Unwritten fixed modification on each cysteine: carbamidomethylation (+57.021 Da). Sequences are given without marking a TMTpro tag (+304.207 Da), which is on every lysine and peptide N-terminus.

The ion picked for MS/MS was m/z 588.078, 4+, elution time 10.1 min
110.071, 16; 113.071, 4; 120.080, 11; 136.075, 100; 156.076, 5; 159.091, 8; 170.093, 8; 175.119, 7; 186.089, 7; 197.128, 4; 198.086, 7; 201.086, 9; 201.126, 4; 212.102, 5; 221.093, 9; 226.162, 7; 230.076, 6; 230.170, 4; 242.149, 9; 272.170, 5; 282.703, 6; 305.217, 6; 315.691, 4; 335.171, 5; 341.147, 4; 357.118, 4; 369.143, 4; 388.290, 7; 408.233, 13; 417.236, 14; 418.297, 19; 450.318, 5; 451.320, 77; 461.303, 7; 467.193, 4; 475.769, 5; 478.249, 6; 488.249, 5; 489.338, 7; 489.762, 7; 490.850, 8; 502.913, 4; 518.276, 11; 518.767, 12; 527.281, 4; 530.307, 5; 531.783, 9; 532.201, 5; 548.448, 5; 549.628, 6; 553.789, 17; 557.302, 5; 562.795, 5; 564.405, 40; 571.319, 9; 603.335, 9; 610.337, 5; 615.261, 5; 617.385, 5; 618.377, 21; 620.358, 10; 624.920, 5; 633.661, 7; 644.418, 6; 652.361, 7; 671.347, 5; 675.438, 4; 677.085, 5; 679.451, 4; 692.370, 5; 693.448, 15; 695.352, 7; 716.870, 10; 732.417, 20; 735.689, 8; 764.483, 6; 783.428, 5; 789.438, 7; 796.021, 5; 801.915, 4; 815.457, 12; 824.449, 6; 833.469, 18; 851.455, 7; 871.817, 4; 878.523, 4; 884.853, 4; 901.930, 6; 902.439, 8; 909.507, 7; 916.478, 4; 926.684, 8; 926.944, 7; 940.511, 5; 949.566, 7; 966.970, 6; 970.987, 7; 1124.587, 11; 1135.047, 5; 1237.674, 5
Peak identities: imm(Y) 136.075; int AN 186.089; int AE 201.086; int YG 221.093; y1++ 226.162; int GAI 242.149; y2++ 282.703; whole tag 305.217; b1 418.297; y1 451.320; b2 489.338; y2 564.405; b3 618.377; y3-H2O 675.438; y3 693.448; b4 732.417; y4 764.483; b5-H2O 815.457; b5 833.469; y5 878.523; y6 949.566; b8 1124.587; b9 1237.674
Possible sequences:
  IAENTYGAIYANAELK (very high, 99%)
PTMs: only the fixed ones | Molecular formula: C94[13C]14H171N21[15N]4O32 | Cleavages seen: 13 of 15 | Protein match: Contactin-1 (CNTN1, Q12860) | Position in protein: 392-407 | Observed mass: 2348.283 Da | Order not fixed by the main ion series: Y6-A8

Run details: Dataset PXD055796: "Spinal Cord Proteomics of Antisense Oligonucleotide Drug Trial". Source species: Homo sapiens. The sample: run type: fraction series; material: spinal cord tissue; extract: high-pH reversed-phase peptide fraction; fraction: 87. Protein cleavage by trypsin. Tandem mass spectra were obtained on Orbitrap Astral by means of HCD fragmentation.